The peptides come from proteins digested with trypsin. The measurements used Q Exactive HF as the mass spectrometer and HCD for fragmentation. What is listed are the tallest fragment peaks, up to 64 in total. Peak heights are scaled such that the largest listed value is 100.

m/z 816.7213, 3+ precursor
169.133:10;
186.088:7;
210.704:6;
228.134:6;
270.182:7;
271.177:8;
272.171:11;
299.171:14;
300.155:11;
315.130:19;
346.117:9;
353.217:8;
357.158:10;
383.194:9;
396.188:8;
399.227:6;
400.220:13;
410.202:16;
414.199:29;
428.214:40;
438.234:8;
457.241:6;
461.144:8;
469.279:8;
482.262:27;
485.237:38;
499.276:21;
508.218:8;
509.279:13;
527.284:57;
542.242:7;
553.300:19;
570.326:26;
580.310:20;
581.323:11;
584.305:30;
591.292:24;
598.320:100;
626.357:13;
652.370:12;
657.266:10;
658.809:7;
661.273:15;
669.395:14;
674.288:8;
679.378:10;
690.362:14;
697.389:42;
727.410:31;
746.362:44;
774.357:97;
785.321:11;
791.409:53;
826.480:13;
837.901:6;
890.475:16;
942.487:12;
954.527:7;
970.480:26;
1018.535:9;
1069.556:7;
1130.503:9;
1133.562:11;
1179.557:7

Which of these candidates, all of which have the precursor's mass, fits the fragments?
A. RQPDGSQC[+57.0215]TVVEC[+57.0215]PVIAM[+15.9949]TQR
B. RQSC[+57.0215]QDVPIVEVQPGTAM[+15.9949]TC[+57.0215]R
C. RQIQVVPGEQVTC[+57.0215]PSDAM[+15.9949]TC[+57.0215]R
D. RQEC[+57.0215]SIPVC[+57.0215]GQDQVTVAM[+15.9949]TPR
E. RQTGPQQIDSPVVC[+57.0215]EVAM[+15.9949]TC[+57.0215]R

RQEC[+57.0215]SIPVC[+57.0215]GQDQVTVAM[+15.9949]TPR, option D.

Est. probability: 0.99
Identified fragments: y2+ 272.171 | y5+ 591.292 | y6+ 690.362 | y7+ 791.409 | y8+ 890.475 | y9+ 1018.535 | y10+ 1133.562 | y15++ 837.901 | b5+ 661.273 | b6+ 774.357 | b8+ 970.480 | b9+ 1130.503 | y7-CH4SO+ 727.410 | y8-CH4SO+ 826.480 | a6+ 746.362 | a8+ 942.487 | int. C[+57.0215]GQ 346.117 | int. PVC[+57.0215] 357.158 | int. C[+57.0215]GQD 461.144 | int. PVC[+57.0215]GQ 542.242 | int. PVC[+57.0215]GQD 657.266